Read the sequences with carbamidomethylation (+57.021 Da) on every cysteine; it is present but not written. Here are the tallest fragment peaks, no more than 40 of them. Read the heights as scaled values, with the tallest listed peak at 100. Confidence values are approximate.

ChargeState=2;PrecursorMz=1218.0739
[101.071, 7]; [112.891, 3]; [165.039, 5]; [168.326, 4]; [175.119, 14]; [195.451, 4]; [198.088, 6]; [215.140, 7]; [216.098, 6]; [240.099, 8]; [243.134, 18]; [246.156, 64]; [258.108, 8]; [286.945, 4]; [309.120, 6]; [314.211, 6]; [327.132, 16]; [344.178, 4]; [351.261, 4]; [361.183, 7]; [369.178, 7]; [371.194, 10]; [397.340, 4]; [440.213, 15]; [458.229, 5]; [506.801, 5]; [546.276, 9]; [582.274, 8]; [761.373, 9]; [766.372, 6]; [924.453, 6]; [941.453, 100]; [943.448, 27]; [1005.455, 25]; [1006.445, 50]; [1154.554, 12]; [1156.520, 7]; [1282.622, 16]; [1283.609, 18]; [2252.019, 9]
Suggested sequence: IEQSLGSAWNGAGGVPM(+15.99)SQWN(+0.98)AR selected as M+2
Probability: 70%
Next best: IEQSLGSAWN(+0.98)GAGGVPM(+15.99)SQWNAR selected as M+2 (prob. 15%); IEQSLGSAWNGAGGVPM(+15.99)SQWNAR selected as M+3 (prob. 5%)
The extra dalton could be deamidation or an isotope peak.
Protein: Carbohydrate binding domain cbm49 protein (ACA1_245650, L8GK98)
Taxon: Acanthamoeba castellanii
Observed mass: 2434.133 Da (M+2 peak)
What each peak is for the first candidate: [(175.119, "y1"), (246.156, "y2"), (361.183, "y3"), (1006.445, "y8"), (243.134, "b2"), (371.194, "b3"), (458.229, "b4"), (1283.609, "y13-CH4SO"), (440.213, "b4-H2O"), (215.140, "a2"), (198.088, "int GSA-H2O"), (216.098, "int GSA"), (101.071, "imm Q")]

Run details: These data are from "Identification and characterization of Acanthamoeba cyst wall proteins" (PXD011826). Sample organism: Acanthamoeba castellanii str. Neff. Conditions of this sample: strain: Neff; material: purified mature cyst walls. Digestion: trypsin.